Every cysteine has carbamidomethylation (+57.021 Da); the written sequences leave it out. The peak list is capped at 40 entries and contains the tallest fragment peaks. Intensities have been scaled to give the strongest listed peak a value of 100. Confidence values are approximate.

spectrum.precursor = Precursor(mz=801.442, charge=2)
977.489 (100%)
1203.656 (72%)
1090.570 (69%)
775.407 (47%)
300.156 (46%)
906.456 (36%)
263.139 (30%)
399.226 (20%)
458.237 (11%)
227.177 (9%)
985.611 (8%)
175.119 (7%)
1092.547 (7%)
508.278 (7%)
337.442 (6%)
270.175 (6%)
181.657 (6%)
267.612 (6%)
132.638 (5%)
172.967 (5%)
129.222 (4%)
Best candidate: ADLVLLAMGFLGPER (confidence 0.99)
Modified residues: none | Calculated monoisotopic mass: 1600.8647 Da | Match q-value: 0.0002 | Precursor neutral mass: 1600.869 Da | Order not shown by the fragments: A1-L3, G9-L11, G12-E14
Fragment ions: 175.119 -> y1; 227.177 -> int LL; 300.156 -> b3; 399.226 -> b4; 458.237 -> y4; 775.407 -> y7; 906.456 -> y8; 977.489 -> y9; 1090.570 -> y10; 1203.656 -> y11

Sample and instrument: Species listed for the study: Spodoptera frugiperda and Trichoplusia ni. The sample: strain: High Five; material: cells; extract: tryptic peptides, high pH reversed-phase prefractionated; method: MaxQuant Andromeda peak list, HCD FTMS. The digestion used trypsin. Processing: isotope clusters collapsed and converted to charge 1; other peaks left as measured.